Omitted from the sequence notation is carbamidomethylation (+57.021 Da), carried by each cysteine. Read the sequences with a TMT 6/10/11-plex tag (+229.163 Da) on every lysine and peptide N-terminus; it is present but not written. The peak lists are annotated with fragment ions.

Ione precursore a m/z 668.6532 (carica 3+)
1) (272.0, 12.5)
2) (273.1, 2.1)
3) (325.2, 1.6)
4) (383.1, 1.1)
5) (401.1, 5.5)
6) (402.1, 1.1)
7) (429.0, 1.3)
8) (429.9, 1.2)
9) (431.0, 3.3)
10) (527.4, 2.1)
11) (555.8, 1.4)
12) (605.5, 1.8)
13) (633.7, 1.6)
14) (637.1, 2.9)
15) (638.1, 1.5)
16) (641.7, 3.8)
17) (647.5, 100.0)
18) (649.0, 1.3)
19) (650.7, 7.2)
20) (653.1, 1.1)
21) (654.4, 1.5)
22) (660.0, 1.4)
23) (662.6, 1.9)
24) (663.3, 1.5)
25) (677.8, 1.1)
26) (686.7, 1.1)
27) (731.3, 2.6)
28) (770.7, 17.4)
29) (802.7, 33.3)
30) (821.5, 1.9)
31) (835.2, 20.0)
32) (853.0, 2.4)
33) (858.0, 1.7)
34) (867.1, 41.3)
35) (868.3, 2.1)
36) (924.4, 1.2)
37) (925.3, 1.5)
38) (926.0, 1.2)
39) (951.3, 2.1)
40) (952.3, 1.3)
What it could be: not identified

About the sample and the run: The sample analysed here came from Saccharomyces cerevisiae. Sample conditions: run type: fraction series; method: TMT 2-plex, multinotch SPS-MS3, Orbitrap Fusion; fraction: fraction 9. MS2 resolution: low (0.5 m/z tolerance).